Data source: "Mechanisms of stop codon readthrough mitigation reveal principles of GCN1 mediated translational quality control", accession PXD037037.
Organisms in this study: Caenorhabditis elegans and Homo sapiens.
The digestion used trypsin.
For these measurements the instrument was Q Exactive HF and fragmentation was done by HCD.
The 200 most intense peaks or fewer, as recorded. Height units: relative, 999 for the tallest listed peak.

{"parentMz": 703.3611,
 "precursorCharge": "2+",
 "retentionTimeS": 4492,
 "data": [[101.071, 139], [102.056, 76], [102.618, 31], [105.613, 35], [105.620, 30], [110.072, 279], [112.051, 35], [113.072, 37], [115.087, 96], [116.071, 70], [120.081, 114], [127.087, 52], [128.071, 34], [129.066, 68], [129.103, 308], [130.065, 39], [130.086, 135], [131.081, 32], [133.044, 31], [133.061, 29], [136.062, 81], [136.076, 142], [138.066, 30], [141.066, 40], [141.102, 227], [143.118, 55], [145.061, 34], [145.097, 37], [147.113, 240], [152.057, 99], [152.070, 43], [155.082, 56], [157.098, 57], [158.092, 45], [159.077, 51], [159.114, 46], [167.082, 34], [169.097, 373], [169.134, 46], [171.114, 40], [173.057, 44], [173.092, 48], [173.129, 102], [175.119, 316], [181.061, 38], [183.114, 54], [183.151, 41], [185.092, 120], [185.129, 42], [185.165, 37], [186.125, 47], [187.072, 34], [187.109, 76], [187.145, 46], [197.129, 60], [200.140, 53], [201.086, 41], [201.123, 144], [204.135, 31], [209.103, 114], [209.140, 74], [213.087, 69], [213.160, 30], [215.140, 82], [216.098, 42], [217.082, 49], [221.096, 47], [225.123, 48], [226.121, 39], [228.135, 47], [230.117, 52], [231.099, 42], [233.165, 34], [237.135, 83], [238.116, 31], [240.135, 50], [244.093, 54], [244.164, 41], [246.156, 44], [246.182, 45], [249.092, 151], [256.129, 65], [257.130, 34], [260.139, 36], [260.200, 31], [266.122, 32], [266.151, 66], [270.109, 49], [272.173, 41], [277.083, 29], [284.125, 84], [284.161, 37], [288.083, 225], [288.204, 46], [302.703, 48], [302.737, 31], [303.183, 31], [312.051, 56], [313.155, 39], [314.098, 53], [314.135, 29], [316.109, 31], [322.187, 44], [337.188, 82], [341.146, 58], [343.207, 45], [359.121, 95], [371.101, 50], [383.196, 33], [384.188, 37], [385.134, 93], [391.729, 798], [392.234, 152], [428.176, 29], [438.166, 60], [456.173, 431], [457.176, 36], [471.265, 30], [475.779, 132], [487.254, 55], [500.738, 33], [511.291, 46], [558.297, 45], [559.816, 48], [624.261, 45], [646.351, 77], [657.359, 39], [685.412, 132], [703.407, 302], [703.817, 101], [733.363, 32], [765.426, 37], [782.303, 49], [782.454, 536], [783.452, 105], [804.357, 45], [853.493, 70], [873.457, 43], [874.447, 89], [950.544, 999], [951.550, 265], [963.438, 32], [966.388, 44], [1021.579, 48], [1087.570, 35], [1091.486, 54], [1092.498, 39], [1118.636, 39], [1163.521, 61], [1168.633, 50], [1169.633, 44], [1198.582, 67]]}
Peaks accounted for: 175.119 = y1 +R, 288.204 = y2 +I, 685.412 = y7, 343.207 = y7++, 782.454 = y8 +P, 391.729 = y8++, 853.493 = y9 +A, 950.544 = y10 +P, 475.779 = y10++, 1021.579 = y11 +A, 511.291 = y11++, 1118.636 = y12 +P, 559.816 = y12++, 173.057 = b2 +N(deam)G, 288.083 = b3 +D, 385.134 = b4 +P, 456.173 = b5 +A, 624.261 = b7 +PA, 158.092 = y1-NH3, 765.426 = y8-NH3, 438.166 = b5-H2O, 145.061 = a2, 428.176 = a5, 240.135 = internal APA, 266.151 = internal PAP, 270.109 = internal GDP, 284.125 = internal DPA, 337.188 = internal PAPA, 341.146 = internal GDPA, 392.234 = y8++ iso1, 457.176 = b5 iso1, 783.452 = y8 iso1, 951.550 = y10 iso1
Plausible peptides:
* N(deam)GDPAPAPPAAGTIR (prob. 98%)
Chemical formula: C60H96N18O21
Theoretical neutral mass: 1404.6997 Da
Error: +5.6 ppm
Explained intensity: 40%